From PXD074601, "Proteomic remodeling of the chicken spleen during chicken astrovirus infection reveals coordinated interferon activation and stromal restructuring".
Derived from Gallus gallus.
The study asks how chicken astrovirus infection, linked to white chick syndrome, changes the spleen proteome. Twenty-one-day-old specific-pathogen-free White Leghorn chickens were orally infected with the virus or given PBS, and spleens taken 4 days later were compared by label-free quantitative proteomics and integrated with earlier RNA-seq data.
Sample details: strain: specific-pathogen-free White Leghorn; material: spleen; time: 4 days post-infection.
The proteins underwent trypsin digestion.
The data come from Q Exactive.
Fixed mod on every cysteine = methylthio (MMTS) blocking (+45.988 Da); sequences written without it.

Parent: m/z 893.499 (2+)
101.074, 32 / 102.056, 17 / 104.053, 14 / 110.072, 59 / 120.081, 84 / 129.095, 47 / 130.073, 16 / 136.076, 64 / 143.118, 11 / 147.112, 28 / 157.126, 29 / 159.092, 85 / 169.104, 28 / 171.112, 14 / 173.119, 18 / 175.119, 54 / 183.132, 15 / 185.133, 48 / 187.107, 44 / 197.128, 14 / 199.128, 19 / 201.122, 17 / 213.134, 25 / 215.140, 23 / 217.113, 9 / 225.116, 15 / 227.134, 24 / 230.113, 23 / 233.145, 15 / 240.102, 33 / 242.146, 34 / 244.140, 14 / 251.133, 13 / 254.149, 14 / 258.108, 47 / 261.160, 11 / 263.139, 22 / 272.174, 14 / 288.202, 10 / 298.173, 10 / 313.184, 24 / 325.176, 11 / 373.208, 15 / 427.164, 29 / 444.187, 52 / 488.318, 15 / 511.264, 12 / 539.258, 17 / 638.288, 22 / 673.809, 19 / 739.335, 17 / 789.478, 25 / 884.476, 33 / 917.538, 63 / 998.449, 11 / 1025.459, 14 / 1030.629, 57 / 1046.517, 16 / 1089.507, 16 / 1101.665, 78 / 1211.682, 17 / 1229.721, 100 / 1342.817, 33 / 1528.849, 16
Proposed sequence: QEWIQAIQTTVSLLR - 99%
Mods: none
Monoisotopic mass: 1784.9785 Da
Intensity explained: 43%
Peak labels: immonium E 102.056 | immonium W 159.092 | y1 175.119 | int(VS) 187.107 | int(TV) 201.122 | a2 230.113 | b2 258.108 | y2 288.202 | b3-NH3 427.164 | b3 444.187 | y4 488.318 | b4-H2O 539.258 | b6-NH3 739.335 | y7 789.478 | y8 917.538 | y9 1030.629 | y10 1101.665 | y11 1229.721 | y12 1342.817